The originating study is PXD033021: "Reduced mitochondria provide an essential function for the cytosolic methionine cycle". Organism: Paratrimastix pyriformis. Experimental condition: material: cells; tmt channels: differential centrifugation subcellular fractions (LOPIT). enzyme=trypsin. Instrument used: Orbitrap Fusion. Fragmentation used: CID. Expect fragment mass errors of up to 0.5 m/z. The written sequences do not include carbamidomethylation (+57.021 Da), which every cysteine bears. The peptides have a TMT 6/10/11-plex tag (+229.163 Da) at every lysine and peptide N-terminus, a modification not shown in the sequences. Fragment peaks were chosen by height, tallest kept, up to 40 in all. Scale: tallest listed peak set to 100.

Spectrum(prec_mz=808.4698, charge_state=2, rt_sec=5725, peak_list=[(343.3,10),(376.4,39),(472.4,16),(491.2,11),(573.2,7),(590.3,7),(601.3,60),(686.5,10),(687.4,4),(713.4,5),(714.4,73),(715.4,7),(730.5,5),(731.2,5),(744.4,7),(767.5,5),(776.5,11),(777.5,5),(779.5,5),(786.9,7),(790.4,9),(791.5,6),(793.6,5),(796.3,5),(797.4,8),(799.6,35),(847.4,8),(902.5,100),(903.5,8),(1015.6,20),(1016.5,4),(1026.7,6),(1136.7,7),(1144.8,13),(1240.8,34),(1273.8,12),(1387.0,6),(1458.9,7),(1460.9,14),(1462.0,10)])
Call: LEEIPSQVDK
Conf.: 99%
Molecular formula: C66[13C]8H124N14[15N]2O23
Calculated monoisotopic mass: 1614.9234 Da
Intensity explained: 76%
Bonds covered: 7 of 9
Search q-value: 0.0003
Observed mass: 1614.925 Da
Stretches of unproven order: P5-Q7
Peak labels: {"376.4": "y1", "491.2": "y2", "590.3": "y3", "902.5": "y6", "1015.6": "y7", "1144.8": "y8", "1273.8": "y9", "343.3": "b1", "472.4": "b2", "601.3": "b3", "714.4": "b4", "1026.7": "b7", "1240.8": "b9", "793.6": "b5-18", "686.5": "a4", "799.6": "parent-18^2+", "715.4": "b4 isotope", "903.5": "y6 isotope", "1016.5": "y7 isotope"}